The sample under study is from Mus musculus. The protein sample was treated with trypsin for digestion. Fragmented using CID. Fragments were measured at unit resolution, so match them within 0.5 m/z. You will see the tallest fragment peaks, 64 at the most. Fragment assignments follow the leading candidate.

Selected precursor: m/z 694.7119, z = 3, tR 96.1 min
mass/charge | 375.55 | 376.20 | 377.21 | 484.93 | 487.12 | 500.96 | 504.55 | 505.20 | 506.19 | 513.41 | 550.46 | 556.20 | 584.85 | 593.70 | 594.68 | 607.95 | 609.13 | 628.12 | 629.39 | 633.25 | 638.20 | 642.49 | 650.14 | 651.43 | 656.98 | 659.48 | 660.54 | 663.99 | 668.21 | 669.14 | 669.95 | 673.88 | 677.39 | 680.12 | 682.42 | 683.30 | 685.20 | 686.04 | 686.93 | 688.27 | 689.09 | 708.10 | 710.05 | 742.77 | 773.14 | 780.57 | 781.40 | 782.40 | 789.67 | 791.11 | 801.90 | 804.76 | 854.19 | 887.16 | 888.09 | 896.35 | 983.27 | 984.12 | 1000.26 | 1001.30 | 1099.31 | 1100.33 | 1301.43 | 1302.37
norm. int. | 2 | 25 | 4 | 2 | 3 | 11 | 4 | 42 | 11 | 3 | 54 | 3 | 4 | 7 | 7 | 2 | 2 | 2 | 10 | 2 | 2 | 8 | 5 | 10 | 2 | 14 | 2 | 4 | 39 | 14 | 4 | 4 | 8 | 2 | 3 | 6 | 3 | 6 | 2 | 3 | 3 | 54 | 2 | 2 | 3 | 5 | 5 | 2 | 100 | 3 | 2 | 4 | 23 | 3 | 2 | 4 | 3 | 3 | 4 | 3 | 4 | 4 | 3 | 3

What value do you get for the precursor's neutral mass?
Neutral mass = 3 × (m/z − 1.00728) = 2081.114 Da.

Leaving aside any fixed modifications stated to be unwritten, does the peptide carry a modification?
Yes, this peptide carries a TMT 6/10/11-plex tag on the N-terminus and a TMT 6/10/11-plex tag on K13.

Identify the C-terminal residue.
Lysine, i.e. K.

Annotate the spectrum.
y(1) at 376.20 | y(2) at 505.20 | y(3) at 668.21 | y(4) at 781.40 | y(5) at 896.35 | b(2) at 556.20 | b(6)++ at 500.96 | b(7)++ at 550.46 | b(8)++ at 593.70 | b(9)++ at 651.43 | b(10)++ at 708.10 | b(11)++ at 789.67 | b(12)++ at 854.19 | y(1) M+1 at 377.21 | y(2) M+1 at 506.19 | y(3) M+1 at 669.14 | y(4) M+1 at 782.40

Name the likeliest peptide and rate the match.
(+229.16)-YYPSFLVSDLYEK(+229.16)
Estimated confidence: very strong, 99%

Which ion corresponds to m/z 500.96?
m/z 500.96 is identified as b(6)++, representing the first 6 residues (YYPSFL), charge 2+.

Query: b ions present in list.
b2, b6, b7, b8, b9, b10, b11 and b12.

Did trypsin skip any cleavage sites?
Missed sites: 0.

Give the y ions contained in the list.
y1, y2, y3, y4 and y5.